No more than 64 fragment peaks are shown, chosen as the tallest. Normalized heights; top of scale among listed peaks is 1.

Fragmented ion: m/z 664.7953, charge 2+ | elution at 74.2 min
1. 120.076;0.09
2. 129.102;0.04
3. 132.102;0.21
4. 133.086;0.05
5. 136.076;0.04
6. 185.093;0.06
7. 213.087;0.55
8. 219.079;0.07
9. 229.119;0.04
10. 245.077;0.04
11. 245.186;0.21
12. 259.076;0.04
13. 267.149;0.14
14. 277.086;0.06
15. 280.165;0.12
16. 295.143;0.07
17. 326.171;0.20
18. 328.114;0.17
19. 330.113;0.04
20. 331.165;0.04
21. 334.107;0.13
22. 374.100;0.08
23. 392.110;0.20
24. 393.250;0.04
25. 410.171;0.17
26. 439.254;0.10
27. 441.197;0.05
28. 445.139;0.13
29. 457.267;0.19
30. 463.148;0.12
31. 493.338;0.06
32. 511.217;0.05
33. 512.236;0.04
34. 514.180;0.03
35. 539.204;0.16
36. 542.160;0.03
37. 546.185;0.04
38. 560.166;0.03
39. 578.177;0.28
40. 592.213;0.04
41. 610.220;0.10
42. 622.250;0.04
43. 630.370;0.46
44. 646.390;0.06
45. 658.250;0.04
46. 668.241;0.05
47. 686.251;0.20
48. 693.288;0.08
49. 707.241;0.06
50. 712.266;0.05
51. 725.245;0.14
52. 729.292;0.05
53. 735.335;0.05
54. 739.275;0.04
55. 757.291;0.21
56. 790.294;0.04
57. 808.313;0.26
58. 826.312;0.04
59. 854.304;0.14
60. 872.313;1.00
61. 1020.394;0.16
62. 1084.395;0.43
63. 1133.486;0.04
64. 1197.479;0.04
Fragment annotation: {"872.313": "b(7)", "213.087": "int(DP)", "1084.395": "b(9)", "808.313": "b(7)-CH4SO", "245.186": "y(2)", "132.102": "y(1)", "757.291": "b(6)", "392.110": "int(DEM[Oxidation])", "326.171": "int(PDL)", "686.251": "b(5)", "457.267": "y(4)", "328.114": "int(DPD)", "410.171": "b(3)", "1020.394": "b(9)-CH4SO", "267.149": "a(2)", "854.304": "b(7)-H2O", "334.107": "int(M[Oxidation]AD)", "463.148": "int(DEM[Oxidation]A)", "439.254": "y(4)-H2O", "374.100": "int(DEM[Oxidation]-H2O)", "693.288": "b(6)-CH4SO", "219.079": "int(M[Oxidation]A)", "295.143": "b(2)", "185.093": "int(DP-CO)", "277.086": "int(EM[Oxidation])", "729.292": "a(6)", "441.197": "int(DPDL)", "668.241": "b(5)-H2O", "1197.479": "b(10)", "1133.486": "b(10)-CH4SO", "658.250": "a(5)", "259.076": "int(EM[Oxidation]-H2O)", "622.250": "b(5)-CH4SO", "245.077": "int(DE)", "229.119": "int(DL)", "739.275": "b(6)-H2O"}
First choice: FFDEM[Oxidation]ADPDLL
Reliability: near certain, 99%
Could also be: -
Modifications: oxidation on M5 | Formula: C60H85N11O21S | Theoretical neutral mass: 1327.5642 Da | Precursor mass error: +8.9 ppm | Share of listed intensity explained: 71% | Backbone bonds with an ion: 7 of 10 | Source protein: V-type proton ATPase 116 kDa subunit a 1 (ATP6V0A1, Q93050) | Organism: Homo sapiens

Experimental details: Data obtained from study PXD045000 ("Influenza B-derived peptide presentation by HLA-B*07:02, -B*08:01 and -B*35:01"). Organism: Homo sapiens. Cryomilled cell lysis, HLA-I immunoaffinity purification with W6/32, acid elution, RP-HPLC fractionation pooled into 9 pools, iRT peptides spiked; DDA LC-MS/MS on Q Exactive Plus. The sample: strain: C1R.B*35:01; material: B-lymphoblastoid cells; genotype: transfected with HLA-B*35:01; treatment: uninfected; extract: HLA class I peptides immunopurified with W6/32 antibody; fraction: pool 6. Digestion: none; peptides measured without protease treatment.